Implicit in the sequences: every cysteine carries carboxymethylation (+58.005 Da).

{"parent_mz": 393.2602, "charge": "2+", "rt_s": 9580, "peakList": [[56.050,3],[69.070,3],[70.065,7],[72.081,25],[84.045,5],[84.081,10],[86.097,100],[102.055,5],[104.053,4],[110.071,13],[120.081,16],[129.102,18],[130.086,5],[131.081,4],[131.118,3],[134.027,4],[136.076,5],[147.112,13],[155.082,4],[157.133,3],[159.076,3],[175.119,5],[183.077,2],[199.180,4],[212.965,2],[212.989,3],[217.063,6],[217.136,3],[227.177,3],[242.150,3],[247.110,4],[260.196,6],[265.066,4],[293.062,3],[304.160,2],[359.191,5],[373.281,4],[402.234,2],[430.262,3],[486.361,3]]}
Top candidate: EAVLILK (65%); or EAVLLLK (30%)
The sequence fits with Ile and with Leu.
Observed mass: 784.506 Da
Matched peaks (best match):
- 147.112: y1+
- 260.196: y2+
- 373.281: y3+
- 486.361: y4+
- 129.102: y1-H2O+
- 130.086: y1-NH3+
- 183.077: b2-H2O+
- 102.055: a1+
- 199.180: int LI-CO
- 227.177: int LI
- 72.081: immonium V
- 84.045: immonium E-H2O
- 84.081: immonium K-NH3
- 86.097: immonium L/I

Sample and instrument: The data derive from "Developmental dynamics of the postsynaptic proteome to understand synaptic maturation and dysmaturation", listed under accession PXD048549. The study's record names Callithrix jacchus and Mus musculus. The sample: health: normal; time: adult; extract: postsynaptic density fraction. Digested with trypsin. Which instrument and fragmentation? Q Exactive HF-X and HCD.